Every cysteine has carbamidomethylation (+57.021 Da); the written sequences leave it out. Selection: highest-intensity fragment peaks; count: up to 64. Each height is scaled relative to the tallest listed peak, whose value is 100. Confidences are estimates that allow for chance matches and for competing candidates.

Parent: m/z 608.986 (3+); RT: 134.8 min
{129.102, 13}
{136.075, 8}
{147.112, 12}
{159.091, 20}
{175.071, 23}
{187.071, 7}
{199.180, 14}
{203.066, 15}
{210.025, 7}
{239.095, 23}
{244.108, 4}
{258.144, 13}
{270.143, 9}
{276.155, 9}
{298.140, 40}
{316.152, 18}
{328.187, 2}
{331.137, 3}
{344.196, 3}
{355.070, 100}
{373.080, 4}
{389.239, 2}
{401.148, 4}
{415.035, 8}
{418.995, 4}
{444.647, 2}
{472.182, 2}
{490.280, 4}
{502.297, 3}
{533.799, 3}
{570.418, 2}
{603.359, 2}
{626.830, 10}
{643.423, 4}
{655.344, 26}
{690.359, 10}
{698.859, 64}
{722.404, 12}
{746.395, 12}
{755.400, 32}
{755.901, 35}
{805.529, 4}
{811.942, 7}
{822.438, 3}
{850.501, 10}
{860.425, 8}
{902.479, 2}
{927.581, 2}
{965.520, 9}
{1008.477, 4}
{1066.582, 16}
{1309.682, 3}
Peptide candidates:
#1 DSLISGWTDKLGYIEK (very high)
Calculated mass: 1823.9305 Da
Cleavages seen: 12 of 15
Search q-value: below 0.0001
Protein match: Phosphoethanolamine N-methyltransferase 2 (pmt-2, Q22993)
Protein positions: 406-421
Measured neutral mass: 1823.936 Da
Ion assignments:
* 147.112 = y1
* 276.155 = y2
* 389.239 = y3
* 722.404 = y6
* 850.501 = y7
* 965.520 = y8
* 1066.582 = y9
* 533.799 = y9^2
* 626.830 = y10^2
* 1309.682 = y11
* 655.344 = y11^2
* 698.859 = y12^2
* 755.400 = y13^2
* 811.942 = y14^2
* 203.066 = b2
* 316.152 = b3
* 860.425 = b8
* 129.102 = y1-H2O
* 258.144 = y2-H2O
* 746.395 = y13-H2O^2
* 298.140 = b3-H2O
* 175.071 = a2
* 244.108 = GW internal
* 331.137 = SGW internal
* 136.075 = immonium Y
* 159.091 = immonium W
* 755.901 = y13^2 M+1

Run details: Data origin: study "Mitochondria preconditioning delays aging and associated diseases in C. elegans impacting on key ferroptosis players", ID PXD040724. The sample was prepared from Caenorhabditis elegans. Sample details: material: whole worms; extract: tryptic digest of worm lysate. Protease: trypsin. Instrument of acquisition: Q Exactive.